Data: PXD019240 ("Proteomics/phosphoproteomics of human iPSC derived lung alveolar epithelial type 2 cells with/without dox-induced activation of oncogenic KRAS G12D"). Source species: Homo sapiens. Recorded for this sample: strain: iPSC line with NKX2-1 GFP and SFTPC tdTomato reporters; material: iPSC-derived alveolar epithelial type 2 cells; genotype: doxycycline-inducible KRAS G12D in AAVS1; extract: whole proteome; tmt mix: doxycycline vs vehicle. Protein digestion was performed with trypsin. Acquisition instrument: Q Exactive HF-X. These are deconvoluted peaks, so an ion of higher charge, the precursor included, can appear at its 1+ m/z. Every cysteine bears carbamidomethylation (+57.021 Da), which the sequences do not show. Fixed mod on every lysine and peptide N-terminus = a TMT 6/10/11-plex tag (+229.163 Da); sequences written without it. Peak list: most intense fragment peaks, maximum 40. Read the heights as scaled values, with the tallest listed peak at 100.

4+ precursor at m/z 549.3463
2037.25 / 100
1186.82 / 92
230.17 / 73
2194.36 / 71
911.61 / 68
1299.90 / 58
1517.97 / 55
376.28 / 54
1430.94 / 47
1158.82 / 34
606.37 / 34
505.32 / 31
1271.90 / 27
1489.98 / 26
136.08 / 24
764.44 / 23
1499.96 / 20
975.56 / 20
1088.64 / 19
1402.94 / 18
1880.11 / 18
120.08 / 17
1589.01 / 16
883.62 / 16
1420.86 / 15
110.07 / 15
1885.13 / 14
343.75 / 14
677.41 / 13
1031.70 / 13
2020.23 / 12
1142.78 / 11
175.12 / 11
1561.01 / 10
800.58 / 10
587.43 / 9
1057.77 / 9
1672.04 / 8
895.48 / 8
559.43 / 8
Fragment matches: 376.28 y1 +K | 505.32 y2 +E | 606.37 y3 +T | 677.41 y4 +A | 764.44 y5 +S | 895.48 y6 +M | 587.43 b1 +K | 1057.77 b3 +LK | 1186.82 b4 +E | 1299.90 b5 +L | 1430.94 b6 +M | 1517.97 b7 +S | 1589.01 b8 +A | 1499.96 b7-H2O | 1672.04 b9-H2O | 559.43 a1 | 1158.82 a4 | 1271.90 a5 | 1402.94 a6 | 1489.98 a7 | 1561.01 a8 | 2194.36 parent | 230.17 intact tag
Top hit: KLKELMSATEK [99%]
Molecular formula: C87[13C]16H180N18[15N]4O26S; Precursor mass error: -0.8 ppm; Explained intensity: 65%; Bonds covered: 9 of 10; From protein: Centrosomal protein of 131 kDa (CEP131, Q9UPN4); Precursor neutral mass: 2193.356 Da